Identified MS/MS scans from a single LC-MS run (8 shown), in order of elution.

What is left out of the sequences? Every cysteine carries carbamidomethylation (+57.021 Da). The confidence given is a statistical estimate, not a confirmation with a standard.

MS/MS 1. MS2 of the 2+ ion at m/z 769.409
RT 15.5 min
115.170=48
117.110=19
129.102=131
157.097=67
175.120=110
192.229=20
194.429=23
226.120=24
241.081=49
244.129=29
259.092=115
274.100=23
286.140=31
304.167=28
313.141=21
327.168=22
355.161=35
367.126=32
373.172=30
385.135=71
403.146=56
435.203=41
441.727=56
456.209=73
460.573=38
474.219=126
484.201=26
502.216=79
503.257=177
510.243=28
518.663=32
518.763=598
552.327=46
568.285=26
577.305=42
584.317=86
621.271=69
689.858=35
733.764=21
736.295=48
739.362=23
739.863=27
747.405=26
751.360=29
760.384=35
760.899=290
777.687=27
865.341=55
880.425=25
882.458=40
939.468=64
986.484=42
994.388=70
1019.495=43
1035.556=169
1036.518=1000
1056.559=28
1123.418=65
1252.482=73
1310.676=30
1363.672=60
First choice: RAPVQPLTGDQAER (confidence 0.90)
Monoisotopic mass: 1536.8009 Da
Source protein: Palladin (Palld, Q9ET54)
Fragment annotation:
  175.120 y1 +R
  304.167 y2 +E
  503.257 y4 +QA
  986.484 y9
  1310.676 y12 +PVQ
  552.327 b5
  1035.556 b10
  1363.672 b13 +QAE
  760.899 precursor-NH3^2
Likely also present: EESGVPGPNSPPTNR/2 at m/z 769.37, with b2 259.092, b4 403.146, b5 502.216, y5 584.317, y9 939.468, y10 1036.518

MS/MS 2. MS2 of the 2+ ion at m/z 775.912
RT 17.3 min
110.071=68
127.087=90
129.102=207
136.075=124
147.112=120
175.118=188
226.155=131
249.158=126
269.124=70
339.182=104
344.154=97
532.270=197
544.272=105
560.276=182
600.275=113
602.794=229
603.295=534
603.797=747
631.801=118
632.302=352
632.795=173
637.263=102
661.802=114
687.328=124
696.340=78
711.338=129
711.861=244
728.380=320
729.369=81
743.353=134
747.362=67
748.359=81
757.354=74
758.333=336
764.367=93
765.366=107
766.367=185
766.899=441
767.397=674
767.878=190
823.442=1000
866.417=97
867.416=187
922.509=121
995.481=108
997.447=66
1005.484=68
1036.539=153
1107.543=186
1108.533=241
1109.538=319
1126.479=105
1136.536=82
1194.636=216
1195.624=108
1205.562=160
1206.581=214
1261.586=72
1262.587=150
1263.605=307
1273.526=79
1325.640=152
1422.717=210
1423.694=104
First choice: KPMSANVPAASPAPGR (confidence 0.90)
Monoisotopic mass: 1549.8035 Da
Source protein: Death-inducer obliterator 1 (Dido1, Q8C9B9)
Fragment annotation:
  175.118 y1 +R
  823.442 y9
  922.509 y10 +V
  1036.539 y11 +N
  1194.636 y13 +SA
  1325.640 y14 +M
  1422.717 y15 +P
  711.861 y15^2
  226.155 b2 +KP
  728.380 b7
  339.182 b3-H2O
  711.338 b7-NH3
  603.295 b13-NH3^2
  766.899 precursor-H2O^2
  767.397 precursor-NH3^2
  603.797 b13-NH3^2 iso1

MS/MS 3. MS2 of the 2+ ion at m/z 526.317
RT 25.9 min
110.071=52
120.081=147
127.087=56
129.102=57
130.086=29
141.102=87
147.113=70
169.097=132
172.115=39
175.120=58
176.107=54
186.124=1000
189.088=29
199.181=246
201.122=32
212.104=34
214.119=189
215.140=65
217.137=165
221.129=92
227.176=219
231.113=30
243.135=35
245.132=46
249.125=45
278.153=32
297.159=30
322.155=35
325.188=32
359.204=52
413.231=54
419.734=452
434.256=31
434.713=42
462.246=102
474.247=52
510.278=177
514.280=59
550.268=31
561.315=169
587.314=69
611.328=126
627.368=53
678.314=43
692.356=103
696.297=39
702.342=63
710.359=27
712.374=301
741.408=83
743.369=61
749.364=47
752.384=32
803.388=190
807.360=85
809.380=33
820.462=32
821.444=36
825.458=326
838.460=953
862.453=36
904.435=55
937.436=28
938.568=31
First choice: LLLTTPTHR (confidence 0.99)
Monoisotopic mass: 1050.6186 Da
Source protein: Slit homolog 3 protein (Slit3, Q9WVB4)
Fragment annotation:
  175.120 y1 +R
  510.278 y4 +PTH
  611.328 y5 +T
  712.374 y6 +T
  825.458 y7 +L
  227.176 b2 +LL
  297.159 y5-H2O^2
  199.181 a2
  110.071 imm H
Likely also present: NVPNLHVMK/2 at m/z 526.29, with y1 147.113, b2 214.119, y2 278.153, y4 514.280, y5 627.368, y6 741.408, y7 838.460

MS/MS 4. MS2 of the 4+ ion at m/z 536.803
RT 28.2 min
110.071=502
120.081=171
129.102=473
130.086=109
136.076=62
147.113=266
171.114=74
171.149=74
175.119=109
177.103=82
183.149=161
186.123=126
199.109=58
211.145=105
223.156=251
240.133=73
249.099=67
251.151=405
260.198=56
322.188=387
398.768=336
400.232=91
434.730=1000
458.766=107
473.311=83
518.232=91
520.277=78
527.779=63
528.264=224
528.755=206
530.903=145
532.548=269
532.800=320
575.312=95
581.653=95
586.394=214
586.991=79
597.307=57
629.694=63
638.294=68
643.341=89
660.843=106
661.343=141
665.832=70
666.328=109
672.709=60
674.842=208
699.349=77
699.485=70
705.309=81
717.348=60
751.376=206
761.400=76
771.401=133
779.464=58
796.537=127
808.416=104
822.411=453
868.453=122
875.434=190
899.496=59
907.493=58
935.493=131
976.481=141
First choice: KEKPQQHSFTHPLLAAALK (confidence 0.99)
Monoisotopic mass: 2143.1902 Da
Source protein: Transducin beta-like protein 2 (Tbl2, Q9R099)
Fragment annotation:
  147.113 y1 +K
  260.198 y2 +L
  473.311 y5 +AAA
  586.394 y6 +L
  699.485 y7 +L
  796.537 y8 +P
  398.768 y8^2
  586.991 y16^3
  629.694 y17^3 +K
  672.709 y18^3 +E
  674.842 b11^2
  520.277 b13^3 +PL
  581.653 b15^3 +LA
  907.493 b16^2 +A
  129.102 y1-H2O
  130.086 y1-NH3
  240.133 b2-H2O
  597.307 b10-H2O^2
  665.832 b11-H2O^2
  666.328 b11-NH3^2
  771.401 b13-NH3^2
  532.548 precursor-NH3^4
  110.071 imm H
  120.081 imm F
  532.800 precursor-NH3^4 iso1

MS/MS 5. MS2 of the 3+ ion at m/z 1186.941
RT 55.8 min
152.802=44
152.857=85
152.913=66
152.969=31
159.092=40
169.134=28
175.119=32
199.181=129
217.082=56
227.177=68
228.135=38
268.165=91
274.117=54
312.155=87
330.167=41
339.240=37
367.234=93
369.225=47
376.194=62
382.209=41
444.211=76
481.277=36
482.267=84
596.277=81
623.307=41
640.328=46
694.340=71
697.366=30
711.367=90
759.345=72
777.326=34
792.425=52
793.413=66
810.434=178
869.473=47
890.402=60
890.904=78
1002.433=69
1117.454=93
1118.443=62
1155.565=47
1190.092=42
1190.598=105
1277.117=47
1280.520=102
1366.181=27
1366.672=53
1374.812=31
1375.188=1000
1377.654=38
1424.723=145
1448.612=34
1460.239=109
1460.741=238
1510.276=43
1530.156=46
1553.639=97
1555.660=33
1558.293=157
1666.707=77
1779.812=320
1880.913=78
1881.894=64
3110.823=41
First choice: DTLNPVAVPVSSPTATKPSPANTASPCTSNINPPR (confidence 0.90)
Monoisotopic mass: 3557.7784 Da
Source protein: La-related protein 4 (Larp4, Q8BWW4)
Fragment annotation:
  175.119 y1 +R
  369.225 y3 +PP
  1155.565 y10
  1880.913 y18
  1190.092 y23^2
  1277.117 y25^2 +SS
  1375.188 y27^2 +PV
  1424.723 y28^2 +V
  1460.239 y29^2 +A
  1558.293 y31^2 +PV
  217.082 b2 +DT
  330.167 b3 +L
  444.211 b4 +N
  640.328 b6 +PV
  711.367 b7 +A
  810.434 b8 +V
  1366.181 y27-H2O^2
  1366.672 y27-NH3^2
  312.155 b3-H2O
  623.307 b6-NH3
  694.340 b7-NH3
  792.425 b8-H2O
  793.413 b8-NH3
  228.135 internal LN
  268.165 internal PVA
  367.234 internal PVAV
  382.209 internal NPVA
  1190.598 y23^2 iso1
  1460.741 y29^2 iso1

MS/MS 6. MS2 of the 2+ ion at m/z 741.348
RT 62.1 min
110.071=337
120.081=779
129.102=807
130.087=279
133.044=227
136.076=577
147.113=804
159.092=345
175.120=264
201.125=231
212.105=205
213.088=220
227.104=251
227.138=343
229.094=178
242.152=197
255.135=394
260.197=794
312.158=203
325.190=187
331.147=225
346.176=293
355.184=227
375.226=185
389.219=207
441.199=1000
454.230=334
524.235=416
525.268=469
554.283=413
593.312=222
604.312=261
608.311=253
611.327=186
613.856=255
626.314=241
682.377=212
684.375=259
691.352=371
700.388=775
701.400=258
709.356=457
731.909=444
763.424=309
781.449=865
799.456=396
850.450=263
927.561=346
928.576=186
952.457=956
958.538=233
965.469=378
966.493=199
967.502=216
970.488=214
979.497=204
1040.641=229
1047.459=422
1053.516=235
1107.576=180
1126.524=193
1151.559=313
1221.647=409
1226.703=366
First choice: IGCWDFVEATQR (confidence 0.90)
Monoisotopic mass: 1480.6769 Da
Source protein: Mediator of RNA polymerase II transcription subunit 13 (Med13, Q5SWW4)
Fragment annotation:
  175.120 y1 +R
  604.312 y5
  850.450 y7 +FV
  965.469 y8 +D
  1151.559 y9 +W
  331.147 b3 +IGC
  120.081 imm F
  133.044 imm C(cam)
  159.092 imm W

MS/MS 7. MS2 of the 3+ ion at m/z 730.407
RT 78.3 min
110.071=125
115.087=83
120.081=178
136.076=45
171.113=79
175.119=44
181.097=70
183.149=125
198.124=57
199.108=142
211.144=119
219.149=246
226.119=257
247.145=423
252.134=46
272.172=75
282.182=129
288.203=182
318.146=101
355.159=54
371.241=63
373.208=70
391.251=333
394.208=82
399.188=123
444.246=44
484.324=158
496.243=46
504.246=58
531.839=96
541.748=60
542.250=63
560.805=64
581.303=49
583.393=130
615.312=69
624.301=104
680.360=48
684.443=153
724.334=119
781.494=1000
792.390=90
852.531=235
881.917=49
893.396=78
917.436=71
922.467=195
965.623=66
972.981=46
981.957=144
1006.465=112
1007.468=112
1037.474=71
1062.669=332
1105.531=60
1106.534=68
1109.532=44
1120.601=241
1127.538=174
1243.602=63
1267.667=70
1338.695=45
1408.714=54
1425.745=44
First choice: FSTPAPQPTAEPLAPTVLVPR (confidence 0.99)
Monoisotopic mass: 2188.1892 Da
Source protein: Synaptopodin 2-like protein (Synpo2l, Q8BWB1)
Fragment annotation:
  175.119 y1 +R
  272.172 y2 +P
  371.241 y3 +V
  484.324 y4 +L
  583.393 y5 +V
  684.443 y6 +T
  781.494 y7 +P
  391.251 y7^2
  852.531 y8 +A
  965.623 y9 +L
  1062.669 y10 +P
  531.839 y10^2
  504.246 b5
  1127.538 b11
  1408.714 b14 +PLA
  318.146 b3-H2O
  1109.532 b11-H2O
  171.113 internal TP-CO
  181.097 internal TP-H2O
  183.149 internal PL-CO
  198.124 internal PQ-CO
  199.108 internal TP
  211.144 internal PL
  226.119 internal PQ
  282.182 internal PLA
  394.208 internal PAPQ
  399.188 internal PTAE
  496.243 internal PTAEP
  624.301 internal PQPTAE
  120.081 imm F
Likely also present: VFVPTGYSAFPSEILHAPEK/3 at m/z 730.38, with b2 247.145, y3 373.208, y4 444.246, y5 581.303, b9 922.467, y10 1120.601, y11 1267.667, y13 1425.745

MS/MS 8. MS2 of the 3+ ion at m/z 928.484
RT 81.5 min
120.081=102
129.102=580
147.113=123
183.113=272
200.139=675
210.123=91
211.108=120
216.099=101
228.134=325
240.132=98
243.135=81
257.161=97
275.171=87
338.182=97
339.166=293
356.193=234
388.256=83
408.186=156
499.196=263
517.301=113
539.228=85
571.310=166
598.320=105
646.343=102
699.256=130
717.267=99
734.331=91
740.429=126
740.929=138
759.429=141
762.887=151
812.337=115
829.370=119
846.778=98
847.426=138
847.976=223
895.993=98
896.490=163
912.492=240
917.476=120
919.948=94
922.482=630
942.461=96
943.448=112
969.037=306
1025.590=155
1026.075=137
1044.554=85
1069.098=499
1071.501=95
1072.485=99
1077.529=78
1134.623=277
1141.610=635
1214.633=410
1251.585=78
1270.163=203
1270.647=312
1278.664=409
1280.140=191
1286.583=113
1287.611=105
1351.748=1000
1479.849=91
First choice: QVQCMSLLESQKPLPDAVLEELQK (confidence 0.99)
Monoisotopic mass: 2782.4245 Da
Source protein: Superkiller complex protein 3 (Skic3, F8VPK0)
Fragment annotation:
  147.113 y1 +K
  275.171 y2 +Q
  388.256 y3 +L
  517.301 y4 +E
  646.343 y5 +E
  759.429 y6 +L
  1044.554 y9 +DAV
  1141.610 y10 +P
  571.310 y10^2
  1351.748 y12 +PL
  1479.849 y13 +K
  740.429 y13^2
  847.976 y15^2 +SQ
  912.492 y16^2 +E
  969.037 y17^2 +L
  1025.590 y18^2 +L
  1069.098 y19^2 +S
  1134.623 y20^2 +M
  1214.633 y21^2 +C
  1278.664 y22^2 +Q
  228.134 b2 +QV
  356.193 b3 +Q
  129.102 y1-H2O
  257.161 y2-H2O
  1270.163 y22-NH3^2
  210.123 b2-H2O
  211.108 b2-NH3
  338.182 b3-H2O
  339.166 b3-NH3
  499.196 b4-NH3
  717.267 b6-NH3
  829.370 b7-H2O
  942.461 b8-H2O
  943.448 b8-NH3
  1071.501 b9-H2O
  1072.485 b9-NH3
  1286.583 b11-H2O
  200.139 a2
  922.482 precursor-H2O^3
  216.099 internal SQ
  243.135 internal LE
  740.929 y13^2 iso1

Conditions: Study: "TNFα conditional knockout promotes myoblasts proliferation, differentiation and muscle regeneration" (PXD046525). Organism of origin: Mus musculus. Sample details: material: primary myoblasts; genotype: floxed control (Tnf flox); time: 2 days differentiation; extract: nuclear protein fraction. The protein sample was treated with trypsin for digestion. Spectra from Orbitrap Exploris 480, fragmentation method HCD.